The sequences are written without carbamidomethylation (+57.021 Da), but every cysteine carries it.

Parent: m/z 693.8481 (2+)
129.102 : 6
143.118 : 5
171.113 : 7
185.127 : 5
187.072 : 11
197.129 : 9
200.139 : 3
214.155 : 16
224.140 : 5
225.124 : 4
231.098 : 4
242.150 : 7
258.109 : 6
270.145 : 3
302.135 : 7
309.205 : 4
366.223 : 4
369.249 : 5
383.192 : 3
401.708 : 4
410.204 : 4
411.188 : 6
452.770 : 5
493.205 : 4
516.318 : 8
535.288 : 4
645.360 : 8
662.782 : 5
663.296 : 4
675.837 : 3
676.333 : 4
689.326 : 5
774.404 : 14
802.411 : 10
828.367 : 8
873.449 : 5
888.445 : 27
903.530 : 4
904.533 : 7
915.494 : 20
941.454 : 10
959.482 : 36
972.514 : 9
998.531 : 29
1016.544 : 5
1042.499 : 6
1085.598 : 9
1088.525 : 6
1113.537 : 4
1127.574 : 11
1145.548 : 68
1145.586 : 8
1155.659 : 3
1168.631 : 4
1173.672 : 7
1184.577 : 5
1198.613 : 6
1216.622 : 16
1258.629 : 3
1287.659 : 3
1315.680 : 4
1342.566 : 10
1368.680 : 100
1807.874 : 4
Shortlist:
  QLGEANEEFALR(+10.01) (0.99)
Mods: a heavy SILAC label on R12 | Calculated mass: 1385.6815 Da | Explained intensity: 36% | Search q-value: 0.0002 | Source protein: Lipid droplet-regulating VLDL assembly factor AUP1 (AUP1, Q9Y679) | Precursor neutral mass: 1385.682 Da | Stretches of unproven order: A10-L11
Peak identities:
129.102 : 6 (?)
143.118 : 5 (?)
171.113 : 7 (?)
185.127 : 5 (y1)
187.072 : 11 (?)
197.129 : 9 (?)
200.139 : 3 (?)
214.155 : 16 (a2)
224.140 : 5 (b2-H2O)
225.124 : 4 (b2-NH3)
231.098 : 4 (?)
242.150 : 7 (b2)
258.109 : 6 (internal GEA)
270.145 : 3 (?)
302.135 : 7 (?)
309.205 : 4 (?)
366.223 : 4 (?)
369.249 : 5 (y3)
383.192 : 3 (?)
401.708 : 4 (?)
410.204 : 4 (b4-H2O)
411.188 : 6 (b4-NH3)
452.770 : 5 (?)
493.205 : 4 (?)
516.318 : 8 (y4)
535.288 : 4 (?)
645.360 : 8 (y5)
662.782 : 5 (?)
663.296 : 4 (?)
675.837 : 3 (?)
676.333 : 4 (?)
689.326 : 5 (?)
774.404 : 14 (y6)
802.411 : 10 (?)
828.367 : 8 (?)
873.449 : 5 (?)
888.445 : 27 (y7)
903.530 : 4 (?)
904.533 : 7 (?)
915.494 : 20 (?)
941.454 : 10 (?)
959.482 : 36 (y8)
972.514 : 9 (?)
998.531 : 29 (?)
1016.544 : 5 (?)
1042.499 : 6 (?)
1085.598 : 9 (?)
1088.525 : 6 (y9)
1113.537 : 4 (?)
1127.574 : 11 (?)
1145.548 : 68 (y10)
1145.586 : 8 (?)
1155.659 : 3 (?)
1168.631 : 4 (?)
1173.672 : 7 (?)
1184.577 : 5 (?)
1198.613 : 6 (?)
1216.622 : 16 (?)
1258.629 : 3 (y11)
1287.659 : 3 (?)
1315.680 : 4 (?)
1342.566 : 10 (?)
1368.680 : 100 (?)
1807.874 : 4 (?)

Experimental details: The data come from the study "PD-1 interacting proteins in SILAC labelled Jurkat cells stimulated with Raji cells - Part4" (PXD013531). Species of origin: Homo sapiens. Experimental condition: strain: Jurkat T cells with heavy-labelled Raji B cells; material: PD-1-OST affinity-purified complexes from cell lysate; extract: Strep-Tactin affinity purification. Enzyme: trypsin. Acquisition was done on Orbitrap Fusion Lumos. Processing: isotope clusters collapsed and converted to charge 1; other peaks left as measured.